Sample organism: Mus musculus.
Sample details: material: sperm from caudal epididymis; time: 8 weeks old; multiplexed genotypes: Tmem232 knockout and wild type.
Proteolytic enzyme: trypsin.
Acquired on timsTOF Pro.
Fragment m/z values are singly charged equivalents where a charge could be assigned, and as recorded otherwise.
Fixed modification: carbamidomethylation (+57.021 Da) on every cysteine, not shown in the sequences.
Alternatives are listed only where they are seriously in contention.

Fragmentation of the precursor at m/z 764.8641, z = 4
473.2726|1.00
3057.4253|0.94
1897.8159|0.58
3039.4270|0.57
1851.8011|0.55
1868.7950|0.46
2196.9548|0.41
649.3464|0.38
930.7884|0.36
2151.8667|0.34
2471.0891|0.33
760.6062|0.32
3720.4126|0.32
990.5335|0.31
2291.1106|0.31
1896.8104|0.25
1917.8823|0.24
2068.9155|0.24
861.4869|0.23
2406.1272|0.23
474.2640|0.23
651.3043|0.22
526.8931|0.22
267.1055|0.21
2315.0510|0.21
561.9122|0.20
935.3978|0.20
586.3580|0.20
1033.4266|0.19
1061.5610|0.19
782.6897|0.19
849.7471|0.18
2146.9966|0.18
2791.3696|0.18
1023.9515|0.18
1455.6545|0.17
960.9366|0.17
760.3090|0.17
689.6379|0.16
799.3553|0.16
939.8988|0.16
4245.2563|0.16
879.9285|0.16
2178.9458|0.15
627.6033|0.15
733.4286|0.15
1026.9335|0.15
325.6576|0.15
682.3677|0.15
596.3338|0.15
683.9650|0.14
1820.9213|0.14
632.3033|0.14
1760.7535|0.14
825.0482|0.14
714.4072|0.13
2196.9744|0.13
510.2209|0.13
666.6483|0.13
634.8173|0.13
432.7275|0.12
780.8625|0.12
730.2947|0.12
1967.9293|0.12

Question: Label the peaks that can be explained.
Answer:
267.1055 → b2
325.6576 → b5 2+
473.2726 → y4
586.3580 → y5
632.3033 → b5-H2O
649.3464 → y11 2+
689.6379 → b16 3+
714.4072 → y6
760.6062 → precursor-NH3 4+
861.4869 → y7
930.7884 → y22 3+
939.8988 → b14-H2O 2+
990.5335 → y8
1061.5610 → y9
1455.6545 → b23 2+
1896.8104 → b14
1917.8823 → y15
2146.9966 → y17
2178.9458 → b17-NH3
2471.0891 → b19

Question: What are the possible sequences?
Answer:
* EHFVHFLTQCHCYHVAEFQLPQTK (confident)

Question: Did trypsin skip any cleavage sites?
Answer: Zero missed sites.

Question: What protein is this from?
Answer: Immunoglobulin-binding protein 1 (Igbp1, Q61249), residues 108 to 131.

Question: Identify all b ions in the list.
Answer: b2, b5, b14, b16, b19 and b23.

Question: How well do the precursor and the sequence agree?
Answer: Referenced to the computed m/z of 764.8628, the error is +1.7 ppm.